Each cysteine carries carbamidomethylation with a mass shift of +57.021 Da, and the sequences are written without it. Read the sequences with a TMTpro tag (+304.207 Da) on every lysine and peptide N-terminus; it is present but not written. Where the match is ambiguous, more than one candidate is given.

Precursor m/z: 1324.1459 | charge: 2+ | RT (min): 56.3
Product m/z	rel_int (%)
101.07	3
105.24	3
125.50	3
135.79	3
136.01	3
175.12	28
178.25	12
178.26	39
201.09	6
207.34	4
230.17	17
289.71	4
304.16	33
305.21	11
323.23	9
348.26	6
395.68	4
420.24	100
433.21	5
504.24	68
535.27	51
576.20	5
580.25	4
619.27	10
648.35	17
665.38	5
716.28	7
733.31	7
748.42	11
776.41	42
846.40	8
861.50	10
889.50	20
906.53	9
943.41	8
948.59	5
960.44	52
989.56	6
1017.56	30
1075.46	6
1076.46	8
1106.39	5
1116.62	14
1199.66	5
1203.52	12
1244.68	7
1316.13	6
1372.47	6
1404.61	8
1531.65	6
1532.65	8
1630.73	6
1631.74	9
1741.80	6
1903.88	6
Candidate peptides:
- N[+0.9840]DLQLQVQAEQDNLNDAEER (prob. 0.99)
Matched intensity: 77%
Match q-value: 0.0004
Protein match: Myosin-6 (Myh6, Q02566)
Position in protein: 887-906
Taxon: Mus musculus
Labelled peaks:
101.07	immonium Q
175.12	y1
201.09	internal-AE
304.16	y2
305.21	intact tag
420.24	b1
433.21	y3
504.24	y4
535.27	b2
619.27	y5
648.35	b3
716.28	y6-NH3
733.31	y6
748.42	a4
776.41	b4
846.40	y7
861.50	a5
889.50	b5
943.41	y8-NH3
960.44	y8
989.56	a6
1017.56	b6
1075.46	y9
1076.46	y9 M+1
1116.62	b7
1203.52	y10
1244.68	b8
1531.65	y13
1532.65	y13 M+1
1630.73	y14
1631.74	y14 M+1

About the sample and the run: This one is from Mus musculus. Proteins were proteolysed with trypsin. Recorded with HCD fragmentation (instrument: Orbitrap Fusion Lumos).